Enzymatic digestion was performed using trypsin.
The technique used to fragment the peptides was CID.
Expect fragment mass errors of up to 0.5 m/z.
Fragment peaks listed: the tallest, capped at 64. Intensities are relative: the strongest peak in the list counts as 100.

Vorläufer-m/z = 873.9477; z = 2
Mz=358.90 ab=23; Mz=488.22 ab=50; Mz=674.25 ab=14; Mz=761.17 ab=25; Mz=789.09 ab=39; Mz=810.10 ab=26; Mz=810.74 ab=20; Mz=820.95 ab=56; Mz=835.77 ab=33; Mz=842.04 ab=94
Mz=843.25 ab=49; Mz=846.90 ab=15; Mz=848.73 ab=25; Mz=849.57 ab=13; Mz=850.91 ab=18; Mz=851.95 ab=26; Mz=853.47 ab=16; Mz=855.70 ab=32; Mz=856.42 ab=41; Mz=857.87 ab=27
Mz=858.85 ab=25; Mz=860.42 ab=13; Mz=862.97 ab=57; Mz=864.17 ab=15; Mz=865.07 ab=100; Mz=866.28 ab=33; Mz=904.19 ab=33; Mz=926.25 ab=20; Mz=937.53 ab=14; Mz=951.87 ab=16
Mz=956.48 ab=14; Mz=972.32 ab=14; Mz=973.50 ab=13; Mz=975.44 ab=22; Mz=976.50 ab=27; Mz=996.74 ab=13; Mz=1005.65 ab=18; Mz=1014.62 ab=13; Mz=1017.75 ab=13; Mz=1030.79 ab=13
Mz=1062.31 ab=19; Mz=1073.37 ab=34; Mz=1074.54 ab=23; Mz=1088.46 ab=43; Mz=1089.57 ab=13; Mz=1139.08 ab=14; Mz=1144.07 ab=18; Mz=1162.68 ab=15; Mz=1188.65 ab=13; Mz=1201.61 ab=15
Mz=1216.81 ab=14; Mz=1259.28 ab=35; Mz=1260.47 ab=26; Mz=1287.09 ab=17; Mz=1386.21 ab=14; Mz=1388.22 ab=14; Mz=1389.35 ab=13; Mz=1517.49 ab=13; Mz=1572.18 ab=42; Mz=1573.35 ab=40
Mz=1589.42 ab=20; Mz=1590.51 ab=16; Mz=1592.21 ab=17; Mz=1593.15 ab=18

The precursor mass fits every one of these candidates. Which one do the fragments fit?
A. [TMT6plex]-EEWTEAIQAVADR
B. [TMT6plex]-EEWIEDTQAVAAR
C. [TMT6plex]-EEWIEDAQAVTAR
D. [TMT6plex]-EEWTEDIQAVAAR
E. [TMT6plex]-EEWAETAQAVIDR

Which one? A, [TMT6plex]-EEWTEAIQAVADR. Matched ions (b and y): 12 for A, 7 for B, 6 for C, 10 for D and 7 for E.

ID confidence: firm, 99%
Matched peaks: 843.25 y8, 972.32 y9, 1073.37 y10, 1259.28 y11, 358.90 b1, 488.22 b2, 674.25 b3, 904.19 b5, 975.44 b6, 1088.46 b7, 865.07 p-H2O²⁺, 1074.54 y10 13C, 1089.57 b7 13C, 1260.47 y11 13C